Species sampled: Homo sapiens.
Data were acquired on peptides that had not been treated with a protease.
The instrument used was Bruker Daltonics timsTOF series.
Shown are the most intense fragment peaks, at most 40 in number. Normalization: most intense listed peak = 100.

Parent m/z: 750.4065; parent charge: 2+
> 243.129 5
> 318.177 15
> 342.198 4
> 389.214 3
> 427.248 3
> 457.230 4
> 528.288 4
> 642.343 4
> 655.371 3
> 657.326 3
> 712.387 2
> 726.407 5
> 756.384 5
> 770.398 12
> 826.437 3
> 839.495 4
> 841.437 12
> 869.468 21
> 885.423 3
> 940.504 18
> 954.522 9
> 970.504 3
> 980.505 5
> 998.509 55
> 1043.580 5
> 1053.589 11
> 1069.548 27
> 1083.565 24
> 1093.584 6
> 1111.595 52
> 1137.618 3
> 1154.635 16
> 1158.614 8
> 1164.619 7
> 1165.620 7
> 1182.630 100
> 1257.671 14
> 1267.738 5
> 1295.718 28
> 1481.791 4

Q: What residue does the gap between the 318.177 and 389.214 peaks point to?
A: The spacing comes out at 71.037. That corresponds to alanine (A), residue mass 71.037.

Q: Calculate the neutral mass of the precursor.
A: 1498.798 Da = 2 × (m/z − 1.00728).

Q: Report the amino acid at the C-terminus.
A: It is tryptophan (W).

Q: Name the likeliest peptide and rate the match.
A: IEVDGKQVELALW (confidence 0.99)

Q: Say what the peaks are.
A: 243.129 is b2 | 318.177 is y2 | 342.198 is b3 | 389.214 is y3 | 427.248 is int. ELAL | 457.230 is b4 | 642.343 is b6 | 712.387 is y6-H2O | 770.398 is b7 | 841.437 is y7-NH3 | 869.468 is b8 | 970.504 is a9 | 980.505 is b9-H2O | 998.509 is b9 | 1043.580 is y9 | 1093.584 is b10-H2O | 1111.595 is b10 | 1154.635 is a11 | 1158.614 is y10 | 1164.619 is b11-H2O | 1165.620 is b11-NH3 | 1182.630 is b11 | 1257.671 is y11 | 1295.718 is b12

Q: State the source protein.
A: Transforming protein RhoA (RHOA, P61586), residues 46 to 58 (not unique: other genes encoding it, 2).

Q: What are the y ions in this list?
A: y2, y3, y9, y10 and y11.